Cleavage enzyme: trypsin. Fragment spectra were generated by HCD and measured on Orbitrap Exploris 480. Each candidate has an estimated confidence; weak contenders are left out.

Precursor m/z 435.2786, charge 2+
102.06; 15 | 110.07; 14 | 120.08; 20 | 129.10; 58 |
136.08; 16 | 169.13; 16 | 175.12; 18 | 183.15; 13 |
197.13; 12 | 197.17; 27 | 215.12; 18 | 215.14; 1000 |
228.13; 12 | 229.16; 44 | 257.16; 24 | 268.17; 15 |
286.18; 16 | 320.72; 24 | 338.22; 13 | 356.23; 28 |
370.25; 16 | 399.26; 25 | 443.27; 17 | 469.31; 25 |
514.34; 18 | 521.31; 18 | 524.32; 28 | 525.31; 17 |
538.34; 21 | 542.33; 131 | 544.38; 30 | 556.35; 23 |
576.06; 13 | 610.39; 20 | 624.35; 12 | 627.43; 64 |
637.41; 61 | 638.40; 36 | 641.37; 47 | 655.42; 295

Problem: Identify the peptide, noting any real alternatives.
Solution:
1. KQVSVIPV - 0.98

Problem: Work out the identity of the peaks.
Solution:
m/z 215.14: y2
m/z 257.16: b2
m/z 356.23: b3
m/z 443.27: b4
m/z 542.33: b5
m/z 655.42: b6
m/z 197.13: y2-H2O
m/z 338.22: b3-H2O
m/z 524.32: b5-H2O
m/z 637.41: b6-H2O
m/z 514.34: a5
m/z 228.13: int. QV
m/z 268.17: int. VSV-H2O
m/z 286.18: int. VSV
m/z 399.26: int. VSVI